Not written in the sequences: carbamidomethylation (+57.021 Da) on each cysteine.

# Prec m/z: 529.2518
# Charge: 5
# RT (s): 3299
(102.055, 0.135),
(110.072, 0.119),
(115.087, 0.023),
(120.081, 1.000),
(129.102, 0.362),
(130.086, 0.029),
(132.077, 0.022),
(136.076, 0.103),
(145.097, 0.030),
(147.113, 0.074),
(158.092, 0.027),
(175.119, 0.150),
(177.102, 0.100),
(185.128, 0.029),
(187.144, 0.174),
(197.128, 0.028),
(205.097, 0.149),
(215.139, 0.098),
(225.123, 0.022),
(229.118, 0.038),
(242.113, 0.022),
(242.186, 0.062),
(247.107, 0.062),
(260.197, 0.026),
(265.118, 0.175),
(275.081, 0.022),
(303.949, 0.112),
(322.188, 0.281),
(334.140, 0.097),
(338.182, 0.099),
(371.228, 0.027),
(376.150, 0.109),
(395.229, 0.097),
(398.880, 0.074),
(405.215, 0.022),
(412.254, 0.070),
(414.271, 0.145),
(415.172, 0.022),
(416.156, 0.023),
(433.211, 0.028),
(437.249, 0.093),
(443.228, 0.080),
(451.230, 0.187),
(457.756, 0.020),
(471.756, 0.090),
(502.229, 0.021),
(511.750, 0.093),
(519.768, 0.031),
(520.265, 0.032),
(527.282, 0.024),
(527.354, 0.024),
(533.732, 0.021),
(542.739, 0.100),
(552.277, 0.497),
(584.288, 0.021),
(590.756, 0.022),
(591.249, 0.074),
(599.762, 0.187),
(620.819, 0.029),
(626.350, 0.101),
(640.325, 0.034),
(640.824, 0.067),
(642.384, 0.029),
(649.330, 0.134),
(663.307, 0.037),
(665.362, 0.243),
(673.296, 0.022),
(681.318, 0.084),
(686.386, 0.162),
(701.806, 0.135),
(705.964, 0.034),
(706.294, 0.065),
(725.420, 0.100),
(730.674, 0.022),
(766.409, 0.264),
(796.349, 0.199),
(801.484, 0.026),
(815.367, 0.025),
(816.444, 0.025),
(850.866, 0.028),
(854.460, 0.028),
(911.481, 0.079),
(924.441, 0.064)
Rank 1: KLTALDYHNPSGFNCKDETEFR (confidence 99%)
Elemental formula: C115H172N32O38S
Theoretical neutral mass: 2641.2231 Da
Explained intensity: 62%
Cleavages seen: 16 of 21
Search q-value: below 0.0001
Organism: Mus musculus
Fragment annotation: 102.055 (Imm-E), 110.072 (Imm-H), 120.081 (Imm-F), 136.076 (Imm-Y), 158.092 (y1-NH3), 175.119 (y1), 177.102 (int(GF-CO)), 185.128 (int(AL)), 187.144 (int(LT-CO)), 197.128 (int(LT-H2O)), 205.097 (int(GF)), 215.139 (int(LT)), 229.118 (int(LD)), 242.113 (int(PSG)), 242.186 (b2), 275.081 (int(NC)), 322.188 (y2), 414.271 (b4), 415.172 (int(YHN)), 416.156 (int(DYH)), 451.230 (y3), 471.756 (b8++), 519.768 (b9-H2O++), 520.265 (b14+++), 527.354 (b5), 533.732 (y8-H2O++), 542.739 (y8++), 552.277 (y4), 590.756 (y9-H2O++), 591.249 (y9-NH3++), 599.762 (y9++), 620.819 (b11++), 640.325 (b12-H2O++), 642.384 (b6), 649.330 (b12++), 663.307 (y5-H2O), 673.296 (y10++), 681.318 (y5), 701.806 (y11++), 705.964 (y17+++), 706.294 (y17+++ isotope), 796.349 (y6), 850.866 (y14++), 924.441 (y7)

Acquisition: The sample derives from Mus musculus. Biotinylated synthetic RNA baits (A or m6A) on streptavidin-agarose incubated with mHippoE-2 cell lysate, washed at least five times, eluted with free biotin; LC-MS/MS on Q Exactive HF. The protein sample was treated with trypsin for digestion. The mass spectrometer was Q Exactive HF.